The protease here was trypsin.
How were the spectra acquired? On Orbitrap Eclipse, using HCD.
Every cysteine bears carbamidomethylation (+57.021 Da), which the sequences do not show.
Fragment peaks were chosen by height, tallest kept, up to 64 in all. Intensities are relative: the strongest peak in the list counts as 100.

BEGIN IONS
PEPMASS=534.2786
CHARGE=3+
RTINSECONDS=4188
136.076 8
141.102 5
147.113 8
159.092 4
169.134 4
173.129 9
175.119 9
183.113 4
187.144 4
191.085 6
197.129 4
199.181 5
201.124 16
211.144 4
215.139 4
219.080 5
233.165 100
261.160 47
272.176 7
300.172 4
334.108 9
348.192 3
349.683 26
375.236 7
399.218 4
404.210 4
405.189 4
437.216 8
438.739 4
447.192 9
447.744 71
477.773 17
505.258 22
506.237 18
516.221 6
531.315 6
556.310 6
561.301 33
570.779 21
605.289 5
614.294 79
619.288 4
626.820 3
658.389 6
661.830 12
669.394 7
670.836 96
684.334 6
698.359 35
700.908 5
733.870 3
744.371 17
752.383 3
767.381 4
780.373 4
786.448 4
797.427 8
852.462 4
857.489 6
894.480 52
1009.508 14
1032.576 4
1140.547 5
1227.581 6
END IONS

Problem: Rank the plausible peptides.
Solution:
  LFLSMDPVHGEISR, probability 0.99

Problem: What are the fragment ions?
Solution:
y1+ +R 175.119
y3+ +IS 375.236
y5+ +GE 561.301
y6+ +H 698.359
y6++ 349.683
y7+ +V 797.427
y7++ 399.218
y8+ +P 894.480
y8++ 447.744
y9+ +D 1009.508
y9++ 505.258
y10+ +M 1140.547
y10++ 570.779
y11+ +S 1227.581
y11++ 614.294
y12++ +L 670.836
y13++ +F 744.371
b2+ +LF 261.160
y8-H2O++ 438.739
y11-H2O++ 605.289
y12-H2O++ 661.830
a2+ 233.165
internal PV-CO 169.134
internal LS-CO 173.129
internal LS-H2O 183.113
internal SM-CO 191.085
internal PV 197.129
internal LS 201.124
internal SM 219.080
internal SMD 334.108
internal FLS 348.192
internal HGEI 437.216
internal LSMD 447.192

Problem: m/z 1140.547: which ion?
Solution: For m/z 1140.547, the assignment is y10+: the last 10 residues (MDPVHGEISR), charge 1+.

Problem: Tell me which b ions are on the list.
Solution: b2.

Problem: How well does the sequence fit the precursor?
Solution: Calculated m/z 534.2766 implies an error of +3.8 ppm.

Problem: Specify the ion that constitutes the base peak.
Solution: Assignment for m/z 233.165: a2+, i.e. the first 2 residues (LF), charge 1+, minus CO.